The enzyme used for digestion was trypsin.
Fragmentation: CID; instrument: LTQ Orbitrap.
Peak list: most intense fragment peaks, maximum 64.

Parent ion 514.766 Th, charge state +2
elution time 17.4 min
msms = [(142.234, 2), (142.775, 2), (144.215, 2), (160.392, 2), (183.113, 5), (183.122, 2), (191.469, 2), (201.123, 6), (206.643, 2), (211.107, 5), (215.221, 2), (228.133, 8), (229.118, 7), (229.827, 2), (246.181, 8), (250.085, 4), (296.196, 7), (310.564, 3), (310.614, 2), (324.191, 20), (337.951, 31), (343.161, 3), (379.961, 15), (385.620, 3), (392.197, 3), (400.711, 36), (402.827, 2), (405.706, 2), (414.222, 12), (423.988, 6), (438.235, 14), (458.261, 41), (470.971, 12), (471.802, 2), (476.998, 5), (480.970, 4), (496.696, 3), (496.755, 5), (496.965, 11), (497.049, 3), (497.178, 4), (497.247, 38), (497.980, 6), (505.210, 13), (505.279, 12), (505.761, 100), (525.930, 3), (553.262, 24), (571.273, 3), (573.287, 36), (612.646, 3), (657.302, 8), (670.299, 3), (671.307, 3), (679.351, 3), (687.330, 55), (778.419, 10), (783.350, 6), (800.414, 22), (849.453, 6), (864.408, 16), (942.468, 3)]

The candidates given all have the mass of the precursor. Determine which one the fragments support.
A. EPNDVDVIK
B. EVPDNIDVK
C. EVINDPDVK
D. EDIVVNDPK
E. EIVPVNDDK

C, that is, EVINDPDVK. Ion types: b and y; matched: 0 for A, 5 for B, 9 for C, 0 for D and 1 for E.

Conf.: 99%
Peak identities: 201.123 (a2) | 211.107 (b2-H2O) | 228.133 (int(IN)) | 229.118 (b2) | 246.181 (y2) | 324.191 (b3-H2O) | 343.161 (int(IND)) | 392.197 (y7-NH3^2) | 400.711 (y7^2) | 438.235 (b4-H2O) | 458.261 (y4) | 505.761 (precursor-H2O^2) | 553.262 (b5-H2O) | 571.273 (b5) | 573.287 (y5) | 670.299 (y6-NH3) | 687.330 (y6) | 783.350 (b7) | 800.414 (y7) | 864.408 (b8-H2O)